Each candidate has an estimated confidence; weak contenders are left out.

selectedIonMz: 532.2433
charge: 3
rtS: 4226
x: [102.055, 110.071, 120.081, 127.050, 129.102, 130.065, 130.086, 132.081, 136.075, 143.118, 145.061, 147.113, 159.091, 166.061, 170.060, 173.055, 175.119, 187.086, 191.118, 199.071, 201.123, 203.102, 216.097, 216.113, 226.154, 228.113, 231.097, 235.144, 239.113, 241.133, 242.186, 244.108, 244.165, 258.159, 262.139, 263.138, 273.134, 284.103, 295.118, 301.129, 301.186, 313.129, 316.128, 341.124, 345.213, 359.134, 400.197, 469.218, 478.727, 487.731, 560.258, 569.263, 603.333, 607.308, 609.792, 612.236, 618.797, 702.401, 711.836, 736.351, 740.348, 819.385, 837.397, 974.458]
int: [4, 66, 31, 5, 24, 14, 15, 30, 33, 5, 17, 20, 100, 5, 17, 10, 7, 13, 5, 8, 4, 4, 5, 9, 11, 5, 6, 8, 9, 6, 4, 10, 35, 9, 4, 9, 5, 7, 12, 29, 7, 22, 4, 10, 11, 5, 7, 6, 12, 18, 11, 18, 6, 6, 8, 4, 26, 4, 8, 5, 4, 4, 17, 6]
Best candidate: N[Deamidated]GWVYHTEFDTPK
Chance of being right: 0.99
Formula: C74H99N17O23
Calculated mass: 1593.7100 Da
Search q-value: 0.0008
Protein: FXNA-like protease (Bm1828, A0A0H5SIY5)
Position in protein: 322-334
Protein's organism: Brugia malayi
Observed mass: 1593.708 Da
Order taken from the database: F9-D10
Explained peaks:
102.055 imm. E
110.071 imm. H
120.081 imm. F
129.102 y1-H2O+
130.086 y1-NH3+
136.075 imm. Y
145.061 a2+
147.113 y1+
159.091 imm. W
173.055 b2+
203.102 int. TE-CO
216.113 int. GW-CO
226.154 y2-H2O+
231.097 int. TE
235.144 int. VY-CO
239.113 int. HT
244.108 int. GW
244.165 y2+
263.138 int. VY
273.134 int. YH-CO
301.129 int. YH
341.124 b3-H2O+
345.213 y3+
359.134 b3+
400.197 int. VYH
478.727 y8-H2O++
487.731 y8++
560.258 y9-H2O++
569.263 y9++
607.308 y5+
609.792 y10-H2O++
618.797 y10++
711.836 y11++
736.351 y6+
740.348 y12++
819.385 y7-H2O+
837.397 y7+
974.458 y8+

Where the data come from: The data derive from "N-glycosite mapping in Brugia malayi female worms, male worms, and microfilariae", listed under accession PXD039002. The sample comes from Brugia malayi. Worm lysis in SDS/DTT, FASP trypsin digestion, optional Fbs1-GYR N-glycopeptide enrichment, PNGase F deglycosylation in 18O water; nanoLC C18 (Aurora 25 cm) 180 min gradient, Q Exactive, top-10 stepped-energy HCD, technical triplicates. Recorded for this sample: material: microfilariae; time: microfilariae; treatment: PNGase F deglycosylation in 18O water; extract: total tryptic peptides (no enrichment). The digesting enzyme was trypsin. Acquired on Q Exactive with HCD.